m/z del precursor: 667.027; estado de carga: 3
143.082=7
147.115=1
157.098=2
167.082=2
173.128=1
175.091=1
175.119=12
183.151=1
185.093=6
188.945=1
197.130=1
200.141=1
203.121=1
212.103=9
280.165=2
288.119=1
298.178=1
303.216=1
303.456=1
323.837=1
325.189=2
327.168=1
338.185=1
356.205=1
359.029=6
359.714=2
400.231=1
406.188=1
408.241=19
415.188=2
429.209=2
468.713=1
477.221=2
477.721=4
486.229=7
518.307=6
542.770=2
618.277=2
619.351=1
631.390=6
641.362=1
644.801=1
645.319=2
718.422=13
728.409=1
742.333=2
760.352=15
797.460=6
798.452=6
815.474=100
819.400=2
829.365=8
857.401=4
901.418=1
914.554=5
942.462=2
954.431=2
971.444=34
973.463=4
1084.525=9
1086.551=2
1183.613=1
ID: AASGTKEDPNLVPSITNKR via the M+1 peak, 0.90
Mods: none | Cleavages seen: 12 of 18
What each peak is:
175.12	y1
303.22	y2
518.31	y4
631.39	y5
718.42	y6
359.71	y6++
815.47	y7
408.24	y7++
914.55	y8
143.08	b2
645.32	b7
760.35	b8
857.40	b9
429.21	b9++
971.44	b10
486.23	b10++
1084.53	b11
542.77	b11++
1183.61	b12
400.23	y3-NH3
797.46	y7-H2O
798.45	y7-NH3
212.10	b3-H2O
742.33	b8-H2O
954.43	b10-NH3
477.22	b10-H2O++
477.72	b10-NH3++
157.10	internal PS-CO
167.08	internal PS-H2O
185.09	internal PS
197.13	internal VP
280.17	internal PSI-H2O
298.18	internal PSI
325.19	internal PNL
641.36	internal PSITNK

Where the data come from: Sample species: Felis catus. The proteins were cleaved with trypsin. Recorded with HCD fragmentation (instrument: Q Exactive HF).